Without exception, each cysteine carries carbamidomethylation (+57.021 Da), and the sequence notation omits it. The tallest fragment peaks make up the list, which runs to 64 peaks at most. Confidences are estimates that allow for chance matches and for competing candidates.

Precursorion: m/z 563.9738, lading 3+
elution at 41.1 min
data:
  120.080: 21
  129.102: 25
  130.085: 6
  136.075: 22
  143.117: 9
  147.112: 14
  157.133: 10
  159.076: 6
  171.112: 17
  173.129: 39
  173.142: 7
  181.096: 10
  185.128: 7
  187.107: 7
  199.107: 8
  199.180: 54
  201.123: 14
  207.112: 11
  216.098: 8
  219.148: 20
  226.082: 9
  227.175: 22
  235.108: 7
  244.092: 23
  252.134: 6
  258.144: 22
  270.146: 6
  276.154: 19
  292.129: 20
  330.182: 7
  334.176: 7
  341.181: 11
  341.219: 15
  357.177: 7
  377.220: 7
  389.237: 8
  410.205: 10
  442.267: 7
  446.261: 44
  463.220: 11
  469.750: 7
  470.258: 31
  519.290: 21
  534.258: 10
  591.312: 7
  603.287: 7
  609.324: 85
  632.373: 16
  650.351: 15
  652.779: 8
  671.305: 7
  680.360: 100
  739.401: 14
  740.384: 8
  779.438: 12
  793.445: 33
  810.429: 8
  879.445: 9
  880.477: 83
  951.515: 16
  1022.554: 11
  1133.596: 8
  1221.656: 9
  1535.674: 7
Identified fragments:
y1 147.112
y2 276.154
y3 389.237
y4 446.261
y5 609.324
y6 680.360
y7 793.445
y8 880.477
y9 951.515
y10 1022.554
b2 227.175
b3 341.219
b4 470.258
b7 739.401
b8 810.429
y1-H2O 129.102
y1-NH3 130.085
y2-H2O 258.144
y5-H2O 591.312
b6-H2O 650.351
b9-H2O 879.445
a2 199.180
a4 442.267
internal-GL-CO 143.117
internal-LA-CO 157.133
internal-AS 159.076
internal-GL 171.112
internal-SL-CO 173.129
internal-PT-H2O 181.096
internal-LA 185.128
internal-PT 199.107
internal-SL 201.123
internal-AY-CO 207.112
internal-NE-CO 216.098
internal-NE-H2O 226.082
internal-AY 235.108
internal-NE 244.092
internal-PTA-H2O 252.134
internal-PTA 270.146
internal-AYG 292.129
internal-YGL 334.176
internal-PTAA 341.181
internal-INE 357.177
internal-YGLE 463.220
imm(Y) 136.075
Shortlist:
  IINEPTAASLAYGLEK, 99%
Modified residues: none | Formula: C76H124N18O25 | Monoisotopic mass: 1688.8985 Da | Error: +0.6 ppm | Intensity explained: 82% | Source protein: Chaperone protein DnaK (dnaK, E6MK02) | Organism: Pseudoramibacter alactolyticus | Neutral mass: 1688.900 Da

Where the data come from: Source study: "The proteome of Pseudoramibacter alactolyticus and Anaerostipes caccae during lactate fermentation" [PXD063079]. The study covers Anaerostipes caccae and Pseudoramibacter alactolyticus. Sample details: material: cells; time: mid-exponential phase. The protein sample was treated with trypsin for digestion. The fragmentation method was HCD, and the measurements were made on Q Exactive.